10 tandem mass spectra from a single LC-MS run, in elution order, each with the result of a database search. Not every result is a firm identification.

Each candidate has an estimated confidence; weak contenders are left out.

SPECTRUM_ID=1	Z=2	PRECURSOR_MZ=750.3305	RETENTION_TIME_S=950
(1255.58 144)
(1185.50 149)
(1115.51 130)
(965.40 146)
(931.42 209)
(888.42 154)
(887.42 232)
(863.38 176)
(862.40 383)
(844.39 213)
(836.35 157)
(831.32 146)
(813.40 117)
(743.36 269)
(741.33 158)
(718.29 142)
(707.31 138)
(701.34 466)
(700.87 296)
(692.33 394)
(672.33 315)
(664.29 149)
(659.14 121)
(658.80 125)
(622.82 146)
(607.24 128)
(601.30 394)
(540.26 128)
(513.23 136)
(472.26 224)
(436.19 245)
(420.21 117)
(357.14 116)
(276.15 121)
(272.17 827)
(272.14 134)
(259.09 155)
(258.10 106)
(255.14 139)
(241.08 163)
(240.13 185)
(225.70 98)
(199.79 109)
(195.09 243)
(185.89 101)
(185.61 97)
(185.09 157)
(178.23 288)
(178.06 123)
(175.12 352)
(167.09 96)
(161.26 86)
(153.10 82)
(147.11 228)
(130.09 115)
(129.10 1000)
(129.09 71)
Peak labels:
147.11 y1
276.15 y2
436.19 y3
664.29 y5
862.40 y7
607.24 y10(2+)
836.35 b8
129.10 y1-H2O
130.09 y1-NH3
844.39 y7-H2O
1115.51 y10-H3PO4
718.29 b7-NH3
931.42 b9-H2O
1255.58 b12-H3PO4
701.34 precursor-H3PO4(2+)
741.33 precursor-H2O(2+)
Sequence: KSAPSS[+79.9663]PTLDC[+57.0215]EK
Reliability: probable, 85%
Other candidates: KSAPS[+79.9663]SPTLDC[+57.0215]EK (unlikely, 15%)
Localization is not certain.

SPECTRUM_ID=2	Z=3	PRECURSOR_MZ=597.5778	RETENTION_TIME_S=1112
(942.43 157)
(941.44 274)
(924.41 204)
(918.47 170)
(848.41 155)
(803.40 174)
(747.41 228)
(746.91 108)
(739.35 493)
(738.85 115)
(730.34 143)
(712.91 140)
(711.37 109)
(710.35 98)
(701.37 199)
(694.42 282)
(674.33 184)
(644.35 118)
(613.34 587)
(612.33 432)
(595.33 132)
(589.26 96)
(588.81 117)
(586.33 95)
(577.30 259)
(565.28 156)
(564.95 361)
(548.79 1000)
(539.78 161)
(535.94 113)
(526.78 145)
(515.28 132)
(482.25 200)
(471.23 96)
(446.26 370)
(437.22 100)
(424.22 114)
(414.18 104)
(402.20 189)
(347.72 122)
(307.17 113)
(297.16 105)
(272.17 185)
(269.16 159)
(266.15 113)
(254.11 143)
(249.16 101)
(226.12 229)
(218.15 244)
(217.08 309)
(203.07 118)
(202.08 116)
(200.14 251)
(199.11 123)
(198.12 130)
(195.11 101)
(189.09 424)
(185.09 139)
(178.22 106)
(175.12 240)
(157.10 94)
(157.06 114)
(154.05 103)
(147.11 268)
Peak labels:
147.11 y1
446.26 y4
577.30 y5
803.40 y7
402.20 y7(2+)
217.08 b2
189.09 a2
Sequence: SENSSTQSS[+79.9663]PEMPTTK
Reliability: unlikely, 35%
Other candidates: SENSSTQS[+79.9663]SPEMPTTK (unlikely, 25%); SENSST[+79.9663]QSSPEMPTTK (unlikely, 10%); SENSS[+79.9663]TQSSPEMPTTK (unlikely, 10%)
Localization is not certain.

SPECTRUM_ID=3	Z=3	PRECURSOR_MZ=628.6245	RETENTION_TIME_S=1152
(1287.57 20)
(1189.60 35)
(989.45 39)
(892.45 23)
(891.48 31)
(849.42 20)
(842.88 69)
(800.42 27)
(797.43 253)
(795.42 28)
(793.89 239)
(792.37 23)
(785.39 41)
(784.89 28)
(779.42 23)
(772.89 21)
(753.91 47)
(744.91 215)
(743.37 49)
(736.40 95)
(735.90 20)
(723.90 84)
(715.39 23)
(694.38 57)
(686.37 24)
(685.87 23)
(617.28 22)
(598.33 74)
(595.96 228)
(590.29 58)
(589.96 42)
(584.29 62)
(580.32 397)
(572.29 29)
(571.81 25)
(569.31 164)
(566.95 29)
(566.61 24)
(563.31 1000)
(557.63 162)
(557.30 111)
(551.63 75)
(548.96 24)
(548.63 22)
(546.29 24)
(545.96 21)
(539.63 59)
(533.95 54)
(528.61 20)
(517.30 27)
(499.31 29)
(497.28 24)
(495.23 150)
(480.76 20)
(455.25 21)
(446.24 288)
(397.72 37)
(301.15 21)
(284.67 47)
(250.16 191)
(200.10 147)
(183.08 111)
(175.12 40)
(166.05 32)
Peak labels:
175.12 y1
499.31 y4
250.16 y4(2+)
989.45 y8
495.23 y8(2+)
842.88 y14(2+)
200.10 b2
301.15 b3
284.67 y5-H3PO4(2+)
397.72 y7-H3PO4(2+)
891.48 y8-H3PO4
446.24 y8-H3PO4(2+)
743.37 y13-H3PO4(2+)
793.89 y14-H3PO4(2+)
183.08 b2-NH3
797.43 b8-H3PO4
1287.57 b12-H3PO4
595.96 precursor-H3PO4(3+)
Sequence: AQTTARVS[+79.9663]PPES[+79.9663]PRAR
Reliability: probable, 85%
Other candidates: AQTT[+79.9663]ARVSPPES[+79.9663]PRAR (unlikely, 5%)
Localization is not certain.

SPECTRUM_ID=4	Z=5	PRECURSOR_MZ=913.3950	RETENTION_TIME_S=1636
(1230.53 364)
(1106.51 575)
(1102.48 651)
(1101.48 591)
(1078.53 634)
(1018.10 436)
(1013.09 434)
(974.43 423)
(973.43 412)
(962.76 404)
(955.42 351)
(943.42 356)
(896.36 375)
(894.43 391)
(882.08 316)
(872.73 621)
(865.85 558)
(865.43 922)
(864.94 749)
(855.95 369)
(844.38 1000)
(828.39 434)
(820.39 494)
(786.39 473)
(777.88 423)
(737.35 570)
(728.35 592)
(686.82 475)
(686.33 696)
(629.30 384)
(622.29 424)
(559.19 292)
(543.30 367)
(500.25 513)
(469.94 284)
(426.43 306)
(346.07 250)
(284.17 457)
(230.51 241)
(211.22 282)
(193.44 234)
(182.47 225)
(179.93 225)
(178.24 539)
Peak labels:
284.17 y2
500.25 y4
629.30 y5
844.38 y7
1101.48 y9
1230.53 y10
820.39 b7
1106.51 b10
622.29 b11(2+)
686.33 b12(2+)
786.39 b14(2+)
955.42 y8-NH3
777.88 b14-NH3(2+)
828.39 b15-NH3(2+)
1078.53 a10
1102.48 y9 M+1
Sequence: RQSGLYDGQTHQTVTNC[+57.0215]AQDRES[+79.9663]PDGSYTEEQSQESEHK
Reliability: possible, 55%
Other candidates: RQSGLYDGQTHQTVTNC[+57.0215]AQDRESPDGS[+79.9663]YTEEQSQESEHK (unlikely, 10%); RQSGLYDGQTHQTVT[+79.9663]NC[+57.0215]AQDRESPDGSYTEEQSQESEHK (unlikely, 10%); RQSGLYDGQTHQTVTNC[+57.0215]AQDRESPDGSY[+79.9663]TEEQSQESEHK (unlikely, 5%)
Localization is not certain.

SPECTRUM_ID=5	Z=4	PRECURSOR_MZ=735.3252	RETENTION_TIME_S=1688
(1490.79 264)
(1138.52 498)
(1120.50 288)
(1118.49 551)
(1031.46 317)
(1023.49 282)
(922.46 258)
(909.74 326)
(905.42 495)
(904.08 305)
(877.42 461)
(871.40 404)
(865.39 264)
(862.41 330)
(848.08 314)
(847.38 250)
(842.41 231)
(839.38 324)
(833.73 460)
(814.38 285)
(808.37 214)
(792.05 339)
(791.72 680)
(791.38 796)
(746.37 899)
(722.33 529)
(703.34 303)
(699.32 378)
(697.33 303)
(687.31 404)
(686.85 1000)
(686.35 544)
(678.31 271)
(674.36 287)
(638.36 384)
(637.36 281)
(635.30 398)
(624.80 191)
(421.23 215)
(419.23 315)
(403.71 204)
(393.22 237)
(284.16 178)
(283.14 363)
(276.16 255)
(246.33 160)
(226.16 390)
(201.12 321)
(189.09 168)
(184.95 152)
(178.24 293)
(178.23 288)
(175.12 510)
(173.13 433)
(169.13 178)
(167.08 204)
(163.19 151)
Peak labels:
419.23 y4
635.30 y6
722.33 y7
922.46 y9
1023.49 y10
1138.52 y11
746.37 y15(2+)
865.39 y17(2+)
201.12 b2
905.42 y9-NH3
1120.50 y11-H2O
624.80 y12-H2O(2+)
284.16 b3-H2O
173.13 a2
Sequence: LSTS[+79.9663]PATRDEAAS[+79.9663]PGAKDTSLSSEGNTK
Reliability: possible, 45%
Other candidates: LST[+79.9663]SPATRDEAAS[+79.9663]PGAKDTSLSSEGNTK (unlikely, 20%); LSTSPAT[+79.9663]RDEAAS[+79.9663]PGAKDTSLSSEGNTK (unlikely, 15%); LST[+79.9663]S[+79.9663]PATRDEAASPGAKDTSLSSEGNTK (unlikely, 5%)
Localization is not certain.

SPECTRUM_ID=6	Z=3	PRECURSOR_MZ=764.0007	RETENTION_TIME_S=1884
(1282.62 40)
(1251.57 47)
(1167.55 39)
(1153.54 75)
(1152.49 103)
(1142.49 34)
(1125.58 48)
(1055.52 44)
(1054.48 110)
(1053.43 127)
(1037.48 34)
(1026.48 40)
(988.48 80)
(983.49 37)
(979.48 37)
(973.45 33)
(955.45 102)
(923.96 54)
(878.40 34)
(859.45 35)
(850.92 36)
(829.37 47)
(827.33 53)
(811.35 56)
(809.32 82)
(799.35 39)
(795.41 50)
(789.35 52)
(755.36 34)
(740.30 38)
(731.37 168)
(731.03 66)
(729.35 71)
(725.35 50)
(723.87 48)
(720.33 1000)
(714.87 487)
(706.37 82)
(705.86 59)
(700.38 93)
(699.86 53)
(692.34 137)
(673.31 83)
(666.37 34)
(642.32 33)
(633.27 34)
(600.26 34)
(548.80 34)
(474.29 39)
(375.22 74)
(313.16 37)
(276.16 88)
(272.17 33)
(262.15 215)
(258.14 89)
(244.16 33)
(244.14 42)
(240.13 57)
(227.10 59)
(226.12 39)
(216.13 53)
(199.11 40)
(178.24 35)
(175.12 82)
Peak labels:
175.12 y1
272.17 y2
673.31 y6
633.27 y12(2+)
226.12 b2
829.37 y8-H3PO4
1167.55 y12-H3PO4
878.40 b9-H2O
Sequence: QPAEPGTSQEPGLASS[+79.9663]PSGC[+57.0215]PR
Reliability: likely, 70%
Other candidates: QPAEPGTSQEPGLAS[+79.9663]SPSGC[+57.0215]PR (unlikely, 15%)
Localization is not certain.

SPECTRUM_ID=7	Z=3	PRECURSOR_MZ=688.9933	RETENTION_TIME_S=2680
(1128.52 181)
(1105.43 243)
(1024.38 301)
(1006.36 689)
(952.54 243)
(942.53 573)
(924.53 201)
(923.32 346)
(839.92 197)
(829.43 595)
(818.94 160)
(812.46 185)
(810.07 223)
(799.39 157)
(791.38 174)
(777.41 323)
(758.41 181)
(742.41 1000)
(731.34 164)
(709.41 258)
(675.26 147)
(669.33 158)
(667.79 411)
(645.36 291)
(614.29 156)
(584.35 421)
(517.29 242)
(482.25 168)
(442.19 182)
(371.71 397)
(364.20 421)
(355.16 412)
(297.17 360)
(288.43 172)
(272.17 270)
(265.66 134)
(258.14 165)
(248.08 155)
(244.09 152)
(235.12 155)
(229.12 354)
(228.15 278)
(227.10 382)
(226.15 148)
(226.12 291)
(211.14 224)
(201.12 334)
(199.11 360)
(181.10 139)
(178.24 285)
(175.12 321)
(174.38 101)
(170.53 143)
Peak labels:
517.29 y4
645.36 y5
742.41 y6
371.71 y6(2+)
829.43 y7
942.53 y8
228.15 b2
923.32 b8
1024.38 b9
258.14 y2-NH3
924.53 y8-H2O
297.17 b3-H3PO4
675.26 b6-H2O
1006.36 b9-H2O
1105.43 b10-H2O
355.16 internal PQE
Sequence: RAS[+79.9663]PNSDDTVLSPQELQK
Reliability: probable, 95%

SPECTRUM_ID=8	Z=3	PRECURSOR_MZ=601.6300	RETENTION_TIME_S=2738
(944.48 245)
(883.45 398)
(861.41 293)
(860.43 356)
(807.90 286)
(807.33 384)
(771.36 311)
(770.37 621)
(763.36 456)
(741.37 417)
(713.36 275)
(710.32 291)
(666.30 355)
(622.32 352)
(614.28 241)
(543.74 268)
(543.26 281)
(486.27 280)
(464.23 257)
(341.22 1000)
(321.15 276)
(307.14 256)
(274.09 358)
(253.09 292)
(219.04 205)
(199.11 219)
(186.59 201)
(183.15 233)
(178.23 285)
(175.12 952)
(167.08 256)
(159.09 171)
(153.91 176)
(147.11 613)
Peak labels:
147.11 y1
341.22 y3
713.36 y7
770.37 y8
883.45 y9
807.33 b7
771.36 b15-H2O(2+)
Sequence: T[+79.9663]DPRSGIIIGAEGDPPK
Reliability: possible, 45%
Other candidates: TDPRS[+79.9663]GIIIGAEGDPPK (possible, 45%)
Localization is not certain.

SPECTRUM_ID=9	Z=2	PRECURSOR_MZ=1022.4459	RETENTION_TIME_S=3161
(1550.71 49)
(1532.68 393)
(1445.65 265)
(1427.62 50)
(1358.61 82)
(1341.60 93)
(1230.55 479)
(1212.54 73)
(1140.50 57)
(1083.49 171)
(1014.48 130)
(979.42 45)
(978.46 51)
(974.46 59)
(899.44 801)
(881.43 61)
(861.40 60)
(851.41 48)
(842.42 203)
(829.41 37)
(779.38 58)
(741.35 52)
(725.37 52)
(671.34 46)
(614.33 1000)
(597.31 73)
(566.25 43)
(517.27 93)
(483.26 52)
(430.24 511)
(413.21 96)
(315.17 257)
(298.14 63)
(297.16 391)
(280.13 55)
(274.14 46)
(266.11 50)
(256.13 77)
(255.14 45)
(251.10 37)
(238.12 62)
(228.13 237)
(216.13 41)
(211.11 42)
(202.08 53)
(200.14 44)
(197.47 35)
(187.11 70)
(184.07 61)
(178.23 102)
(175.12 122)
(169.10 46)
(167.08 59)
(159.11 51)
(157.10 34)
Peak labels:
175.12 y1
430.24 y4
517.27 y5
614.33 y6
842.42 y8
899.44 y9
1014.48 y10
228.13 b2
315.17 b3
413.21 y4-NH3
881.43 y9-H2O
1083.49 y11-H3PO4
1230.55 y12-H3PO4
1358.61 y13-H3PO4
1445.65 y14-H3PO4
1532.68 y15-H3PO4
211.11 b2-NH3
297.16 b3-H2O
298.14 b3-NH3
483.26 b5-H2O
200.14 a2
159.11 internal SV-CO
169.10 internal SV-H2O
184.07 internal NS-H2O
187.11 internal SV
202.08 internal NS
238.12 internal PSA-H2O
256.13 internal PSA
274.14 internal SVS
Sequence: INSVSSQFS[+79.9663]DGPMPSPSAR
Reliability: confident, 99%

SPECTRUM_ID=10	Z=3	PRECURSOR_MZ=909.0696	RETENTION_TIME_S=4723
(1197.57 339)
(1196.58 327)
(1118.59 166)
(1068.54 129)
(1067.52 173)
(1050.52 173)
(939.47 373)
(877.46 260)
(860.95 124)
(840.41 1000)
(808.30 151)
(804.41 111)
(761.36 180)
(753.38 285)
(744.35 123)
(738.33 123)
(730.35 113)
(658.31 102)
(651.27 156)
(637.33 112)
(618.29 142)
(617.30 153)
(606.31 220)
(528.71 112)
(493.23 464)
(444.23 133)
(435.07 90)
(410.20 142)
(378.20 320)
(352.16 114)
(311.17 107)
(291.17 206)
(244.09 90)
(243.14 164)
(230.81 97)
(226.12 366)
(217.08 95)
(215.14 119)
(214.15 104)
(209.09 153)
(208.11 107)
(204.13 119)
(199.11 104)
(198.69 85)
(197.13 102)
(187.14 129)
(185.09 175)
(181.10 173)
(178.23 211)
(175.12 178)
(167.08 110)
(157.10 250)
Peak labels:
204.13 y2
291.17 y3
378.20 y4
493.23 y5
606.31 y6
753.38 y7
840.41 y8
939.47 y9
1067.52 y10
1196.58 y11
226.12 b2
410.20 b4
1050.52 y10-NH3
208.11 b2-H2O
209.09 b2-NH3
617.30 b6-H2O
618.29 b6-NH3
761.36 b8-H3PO4
157.10 internal PS-CO
167.08 internal PS-H2O
185.09 internal PS
187.14 internal TL-CO
197.13 internal TL-H2O
215.14 internal TL
217.08 internal DT
243.14 internal LE
1197.57 y11 M+1
Sequence: QPPSPQGS[+79.9663]PEDDTLEQVSFLDSSGK
Reliability: probable, 85%
Other candidates: QPPSPQGSPEDDT[+79.9663]LEQVSFLDSSGK (unlikely, 10%)
Localization is not certain.

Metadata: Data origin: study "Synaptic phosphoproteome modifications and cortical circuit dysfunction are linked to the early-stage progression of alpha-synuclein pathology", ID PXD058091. Sample from Mus musculus. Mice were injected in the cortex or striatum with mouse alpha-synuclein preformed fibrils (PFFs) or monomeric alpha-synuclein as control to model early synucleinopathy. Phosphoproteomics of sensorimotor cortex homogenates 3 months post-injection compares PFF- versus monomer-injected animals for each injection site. Recorded for this sample: strain: C57; material: sensorimotor cortex homogenate; treatment: monomeric alpha-synuclein (control); time: 3 months post-injection; extract: phosphopeptide enrichment (PolyMAC). Digestion protease: trypsin. The spectra come from Orbitrap Fusion Lumos, and fragmentation was by HCD.